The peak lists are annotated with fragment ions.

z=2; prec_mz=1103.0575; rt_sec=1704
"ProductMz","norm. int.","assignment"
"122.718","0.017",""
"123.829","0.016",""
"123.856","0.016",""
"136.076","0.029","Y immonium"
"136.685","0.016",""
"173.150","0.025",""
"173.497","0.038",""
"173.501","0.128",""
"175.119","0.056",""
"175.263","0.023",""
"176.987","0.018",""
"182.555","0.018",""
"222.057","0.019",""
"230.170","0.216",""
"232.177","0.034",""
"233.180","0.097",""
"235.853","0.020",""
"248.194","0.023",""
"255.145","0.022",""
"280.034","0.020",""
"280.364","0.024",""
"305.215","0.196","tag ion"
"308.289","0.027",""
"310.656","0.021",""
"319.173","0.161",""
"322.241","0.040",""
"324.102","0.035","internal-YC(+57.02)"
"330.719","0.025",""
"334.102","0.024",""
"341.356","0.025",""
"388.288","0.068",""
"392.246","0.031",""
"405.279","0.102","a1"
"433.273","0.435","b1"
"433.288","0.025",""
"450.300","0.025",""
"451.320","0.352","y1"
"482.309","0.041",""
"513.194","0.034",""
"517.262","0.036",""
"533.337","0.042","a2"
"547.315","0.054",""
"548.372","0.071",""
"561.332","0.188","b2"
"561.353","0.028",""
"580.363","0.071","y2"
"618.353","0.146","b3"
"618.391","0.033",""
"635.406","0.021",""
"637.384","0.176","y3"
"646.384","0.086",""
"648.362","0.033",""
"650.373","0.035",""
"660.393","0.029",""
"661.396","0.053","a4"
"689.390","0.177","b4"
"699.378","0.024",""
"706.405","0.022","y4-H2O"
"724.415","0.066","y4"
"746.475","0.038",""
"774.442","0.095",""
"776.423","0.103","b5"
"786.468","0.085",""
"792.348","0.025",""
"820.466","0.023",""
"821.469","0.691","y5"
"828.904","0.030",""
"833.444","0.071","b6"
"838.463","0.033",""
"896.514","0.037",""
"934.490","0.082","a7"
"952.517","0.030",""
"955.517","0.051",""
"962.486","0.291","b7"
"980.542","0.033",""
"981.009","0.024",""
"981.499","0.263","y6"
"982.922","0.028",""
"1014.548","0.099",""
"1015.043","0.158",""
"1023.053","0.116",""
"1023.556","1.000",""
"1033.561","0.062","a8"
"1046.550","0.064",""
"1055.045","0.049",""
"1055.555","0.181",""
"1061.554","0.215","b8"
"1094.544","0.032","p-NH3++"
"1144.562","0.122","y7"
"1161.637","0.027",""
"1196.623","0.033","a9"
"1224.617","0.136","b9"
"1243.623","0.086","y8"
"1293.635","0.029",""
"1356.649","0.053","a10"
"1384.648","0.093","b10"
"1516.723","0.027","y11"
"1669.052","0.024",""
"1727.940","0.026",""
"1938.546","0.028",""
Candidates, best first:
  (+304.21)-QQGASGEVYC(+57.02)PSGEK(+304.21) (confidence 99%)
Chemical formula: C81[13C]14H151N21[15N]4O32S; Monoisotopic mass: 2204.1029 Da; Precursor error: -1.1 ppm; Matched intensity: 52%; Bond coverage: 14 of 14; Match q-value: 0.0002; Order not shown by the fragments: none

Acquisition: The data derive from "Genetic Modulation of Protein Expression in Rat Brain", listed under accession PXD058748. The sample originates from Rattus norvegicus. Conditions of this sample: material: whole brain. Proteolysis: trypsin. How were the spectra acquired? On Orbitrap Fusion, using HCD.